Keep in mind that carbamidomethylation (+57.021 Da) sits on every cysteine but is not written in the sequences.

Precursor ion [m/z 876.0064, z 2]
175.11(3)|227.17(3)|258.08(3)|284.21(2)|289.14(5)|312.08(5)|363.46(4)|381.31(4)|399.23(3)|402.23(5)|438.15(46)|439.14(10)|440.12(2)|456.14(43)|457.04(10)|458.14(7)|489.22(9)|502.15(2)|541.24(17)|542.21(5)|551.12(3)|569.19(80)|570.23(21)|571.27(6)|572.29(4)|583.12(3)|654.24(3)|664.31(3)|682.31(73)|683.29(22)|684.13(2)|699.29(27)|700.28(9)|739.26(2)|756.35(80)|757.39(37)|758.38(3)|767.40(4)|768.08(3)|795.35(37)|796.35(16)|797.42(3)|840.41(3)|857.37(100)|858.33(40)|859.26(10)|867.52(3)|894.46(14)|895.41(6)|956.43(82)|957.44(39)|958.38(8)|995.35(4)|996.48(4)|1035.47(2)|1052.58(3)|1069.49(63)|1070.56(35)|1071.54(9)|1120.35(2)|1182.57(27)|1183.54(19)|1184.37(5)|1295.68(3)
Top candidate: (-17.03)-QLSSGLLLVTGPLSLNR (0.99)
Mods: cyclisation to pyroglutamate on the N-terminus
Chemical formula: C78H135N21O24
Bond coverage: 13 of 16
Residues whose order the peaks leave open: Q1-S3, P12-L13
Explained peaks: y8 857.37, y9 956.43, y7 756.35, b6 569.19, b7 682.31, y10 1069.49, b5-H2O 438.15, b5 456.14, y8 isotope 858.33, y9 isotope 957.44, y7 isotope 757.39, b8 795.35, y10 isotope 1070.56, y6 699.29, y11 1182.57, b7 isotope 683.29, b6 isotope 570.23, y11 isotope 1183.54, a6 541.24, b8 isotope 796.35, b9 894.46, b5 isotope 457.04, y4 489.22, y6 isotope 700.28, b9 isotope 895.41, y3 402.23, y2 289.14, b3 312.08, b10 995.35, a8 767.40, b6-H2O 551.12, a7 654.24, y12 1295.68, y1 175.11, b4 399.23, b7-H2O 664.31, y8-NH3 840.41, b11-NH3 1035.47, y7-NH3 739.26

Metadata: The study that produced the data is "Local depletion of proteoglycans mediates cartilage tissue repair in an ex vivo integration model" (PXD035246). The sample analysed here came from Sus scrofa domesticus. Conditions of this sample: material: articular cartilage explant; medium: SILAC DMEM with 10% dialyzed FBS, heavy arginine and lysine. Protease used: trypsin. The spectra come from Orbitrap Fusion Lumos, and fragmentation was by HCD. Fragments were measured at unit resolution, so match them within 0.5 m/z.